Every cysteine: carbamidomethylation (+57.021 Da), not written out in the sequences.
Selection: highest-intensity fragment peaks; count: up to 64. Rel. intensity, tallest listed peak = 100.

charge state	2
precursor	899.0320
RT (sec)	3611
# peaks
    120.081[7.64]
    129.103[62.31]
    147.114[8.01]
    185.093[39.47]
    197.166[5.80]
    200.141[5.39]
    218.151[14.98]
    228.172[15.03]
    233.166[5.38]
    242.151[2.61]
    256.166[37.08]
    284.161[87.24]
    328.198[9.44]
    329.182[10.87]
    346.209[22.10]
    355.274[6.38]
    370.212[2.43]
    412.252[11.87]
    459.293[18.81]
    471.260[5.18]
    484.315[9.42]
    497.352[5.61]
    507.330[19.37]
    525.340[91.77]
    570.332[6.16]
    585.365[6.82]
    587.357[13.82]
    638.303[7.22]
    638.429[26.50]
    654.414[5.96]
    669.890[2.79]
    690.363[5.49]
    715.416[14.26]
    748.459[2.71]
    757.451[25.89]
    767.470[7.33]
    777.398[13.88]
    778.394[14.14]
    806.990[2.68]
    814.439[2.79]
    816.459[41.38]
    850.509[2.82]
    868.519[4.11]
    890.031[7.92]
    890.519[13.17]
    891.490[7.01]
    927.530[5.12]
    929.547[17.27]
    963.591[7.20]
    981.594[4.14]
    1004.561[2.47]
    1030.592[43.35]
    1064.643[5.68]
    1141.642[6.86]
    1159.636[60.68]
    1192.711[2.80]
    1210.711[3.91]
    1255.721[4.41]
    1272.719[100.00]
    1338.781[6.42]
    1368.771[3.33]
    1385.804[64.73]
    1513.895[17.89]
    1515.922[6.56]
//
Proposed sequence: (ac)-IQKIIETLTQQLQAK
Probability: 99%
Modified residues: acetylation on the N-terminus | Chemical formula: C80H141N21O25 | Theoretical neutral mass: 1796.0407 Da | Explained intensity: 85% | Protein match: Prefoldin subunit 2 (PFDN2, Q9UHV9)
Peak labels: y1-H2O = 129.103; y1 = 147.114; y2-H2O = 200.141; y2 = 218.151; internal QL = 242.151; a2 = 256.166; b2 = 284.161; y3-H2O = 328.198; y3-NH3 = 329.182; y3 = 346.209; internal KII = 355.274; internal QQL = 370.212; b3 = 412.252; y4 = 459.293; internal LTQQ = 471.260; internal KIIE = 484.315; b4-H2O = 507.330; b4 = 525.340; y5-NH3 = 570.332; y5 = 587.357; b5 = 638.429; b11^2 = 669.890; y6 = 715.416; y13-H2O^2 = 748.459; y13^2 = 757.451; b6 = 767.470; y7 = 816.459; b7-H2O = 850.509; b7 = 868.519; precursor-H2O^2 = 890.031; precursor-NH3^2 = 890.519; y8 = 929.547; b8-H2O = 963.591; b8 = 981.594; y9 = 1030.592; b9-H2O = 1064.643; y10-H2O = 1141.642; y10 = 1159.636; b10-H2O = 1192.711; b10 = 1210.711; y11 = 1272.719; b11 = 1338.781; y12-NH3 = 1368.771; y12 = 1385.804; y13 = 1513.895

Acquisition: Organism: Homo sapiens. Precursor fragmentation: HCD.